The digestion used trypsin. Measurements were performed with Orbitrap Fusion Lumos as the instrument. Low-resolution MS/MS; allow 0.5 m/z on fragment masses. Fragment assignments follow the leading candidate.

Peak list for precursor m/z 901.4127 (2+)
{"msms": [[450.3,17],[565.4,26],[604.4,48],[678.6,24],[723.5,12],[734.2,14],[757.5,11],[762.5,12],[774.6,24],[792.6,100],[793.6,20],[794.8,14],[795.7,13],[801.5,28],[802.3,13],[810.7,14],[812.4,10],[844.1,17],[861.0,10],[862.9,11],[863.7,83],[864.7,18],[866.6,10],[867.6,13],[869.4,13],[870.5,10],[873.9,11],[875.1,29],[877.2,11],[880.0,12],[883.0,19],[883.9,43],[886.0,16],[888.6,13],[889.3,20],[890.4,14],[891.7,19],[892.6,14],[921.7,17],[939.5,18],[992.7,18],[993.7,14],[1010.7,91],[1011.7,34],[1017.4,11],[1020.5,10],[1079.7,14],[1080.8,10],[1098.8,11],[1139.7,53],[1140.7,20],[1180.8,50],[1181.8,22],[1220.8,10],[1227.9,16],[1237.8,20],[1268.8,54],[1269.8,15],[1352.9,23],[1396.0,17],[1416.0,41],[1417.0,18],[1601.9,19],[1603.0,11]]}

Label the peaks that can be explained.
y4 at 450.3 | y5 at 565.4 | y6 at 678.6 | b7-H2O or y7-H2O at 774.6 | y7 at 792.6 | y7 M+1 at 793.6 | y8 at 863.7 | y8 M+1 at 864.7 | b8-H2O at 921.7 | b8 at 939.5 | b9-H2O or y9-H2O at 992.7 | y9 at 1010.7 | y9 M+1 at 1011.7 | y10 at 1139.7 | y10 M+1 at 1140.7 | b11-NH3 at 1220.8 | b11 at 1237.8 | y11 at 1268.8 | y11 M+1 at 1269.8 | b12 at 1352.9 | y12 at 1416.0 | y12 M+1 at 1417.0 | y14 at 1601.9 | y14 M+1 at 1603.0

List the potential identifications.
SIGEFEEFANLDSSEK (confident)

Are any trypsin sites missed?
No missed sites.

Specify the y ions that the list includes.
y4, y5, y6, y7, y8, y9, y10, y11, y12 and y14.

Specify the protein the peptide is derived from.
acetyl-CoA carboxytransferase (SELMODRAFT_162780, D8TBU9), residues 330 to 345.